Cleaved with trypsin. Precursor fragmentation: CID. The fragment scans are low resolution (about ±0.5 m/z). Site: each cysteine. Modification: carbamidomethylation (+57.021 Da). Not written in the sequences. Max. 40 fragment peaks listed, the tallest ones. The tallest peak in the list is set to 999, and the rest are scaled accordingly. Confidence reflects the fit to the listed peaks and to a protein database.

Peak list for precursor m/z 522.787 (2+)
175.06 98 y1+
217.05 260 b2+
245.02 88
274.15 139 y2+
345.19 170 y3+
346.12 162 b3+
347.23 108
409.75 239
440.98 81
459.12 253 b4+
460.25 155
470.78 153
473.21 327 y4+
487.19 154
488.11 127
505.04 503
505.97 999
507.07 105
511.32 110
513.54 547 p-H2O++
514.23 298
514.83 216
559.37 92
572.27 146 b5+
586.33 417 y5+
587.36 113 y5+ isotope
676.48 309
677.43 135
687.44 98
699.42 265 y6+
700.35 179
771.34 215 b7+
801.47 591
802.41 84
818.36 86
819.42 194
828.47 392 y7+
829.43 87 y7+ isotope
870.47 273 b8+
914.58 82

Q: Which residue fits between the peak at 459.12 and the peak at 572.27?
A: The spacing comes out at 113.15. That corresponds to leucine or isoleucine (L/I), residue mass 113.08.

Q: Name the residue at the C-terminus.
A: It is arginine (R).

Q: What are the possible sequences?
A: SEEILQAVR - high, 99%

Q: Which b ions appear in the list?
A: b2, b3, b4, b5, b7 and b8.

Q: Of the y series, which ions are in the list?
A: y1, y2, y3, y4, y5, y6 and y7.

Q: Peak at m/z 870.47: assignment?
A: The signal at m/z 870.47 corresponds to b8+, namely the first 8 residues (SEEILQAV), charge 1+.